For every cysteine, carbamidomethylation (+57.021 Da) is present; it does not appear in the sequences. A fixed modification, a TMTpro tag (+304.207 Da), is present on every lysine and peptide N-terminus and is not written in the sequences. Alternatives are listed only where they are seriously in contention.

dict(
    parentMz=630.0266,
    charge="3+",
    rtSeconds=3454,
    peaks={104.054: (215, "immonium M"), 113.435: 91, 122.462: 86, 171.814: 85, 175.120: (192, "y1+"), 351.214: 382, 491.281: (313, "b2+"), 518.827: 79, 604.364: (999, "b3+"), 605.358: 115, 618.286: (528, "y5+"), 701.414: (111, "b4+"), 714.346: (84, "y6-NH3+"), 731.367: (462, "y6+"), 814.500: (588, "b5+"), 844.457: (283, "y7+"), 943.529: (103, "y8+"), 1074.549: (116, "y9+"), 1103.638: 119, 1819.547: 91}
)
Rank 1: ADIPLMVIIGEQER
Est. probability: 99%
Molecular formula: C77[13C]7H143N19[15N]2O25S
Calculated monoisotopic mass: 1887.0460 Da
From protein: Histidine--tRNA ligase, mitochondrial (Hars2, Q99KK9)
Protein positions: 458-471
Organism: Mus musculus
Residues whose order the peaks leave open: A1-D2, G10-E13

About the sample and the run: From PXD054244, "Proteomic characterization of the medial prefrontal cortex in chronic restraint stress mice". Species: Mus musculus. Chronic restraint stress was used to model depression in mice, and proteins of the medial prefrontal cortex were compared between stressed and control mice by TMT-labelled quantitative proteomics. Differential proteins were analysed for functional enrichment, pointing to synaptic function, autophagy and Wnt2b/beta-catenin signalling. The sample: material: medial prefrontal cortex. Enzyme: trypsin. Instrument | Orbitrap Fusion Lumos.